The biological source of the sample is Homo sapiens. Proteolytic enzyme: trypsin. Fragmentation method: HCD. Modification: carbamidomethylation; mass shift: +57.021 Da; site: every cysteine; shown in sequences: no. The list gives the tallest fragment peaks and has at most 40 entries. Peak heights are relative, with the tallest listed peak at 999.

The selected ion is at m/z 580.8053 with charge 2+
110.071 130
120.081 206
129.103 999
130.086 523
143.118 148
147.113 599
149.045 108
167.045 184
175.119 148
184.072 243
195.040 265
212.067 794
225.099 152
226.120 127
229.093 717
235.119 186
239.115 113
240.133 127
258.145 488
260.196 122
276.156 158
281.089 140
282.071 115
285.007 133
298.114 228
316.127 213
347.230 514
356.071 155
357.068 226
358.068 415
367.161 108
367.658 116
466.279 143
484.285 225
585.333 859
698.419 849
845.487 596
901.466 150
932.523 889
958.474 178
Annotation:
147.113,y1
260.196,y2
347.230,y3
484.285,y4
585.333,y5
698.419,y6
845.487,y7
932.523,y8
229.093,b2
316.127,b3
129.103,y1-H2O
130.086,y1-NH3
466.279,y4-H2O
212.067,b2-NH3
298.114,b3-H2O
225.099,internal HS
239.115,internal TH
110.071,H immonium
120.081,F immonium
Candidate peptides:
1. NNSFITHSLK - 0.99
Modifications: none | Formula: C51H81N15O16 | Precursor mass error: -2.2 ppm | Cleavages seen: 8 of 9 | Protein: Centrosomal protein of 192 kDa (CEP192, Q8TEP8) | Residues: 2465-2474 | Taxon: Homo sapiens | Order not fixed by the main ion series: none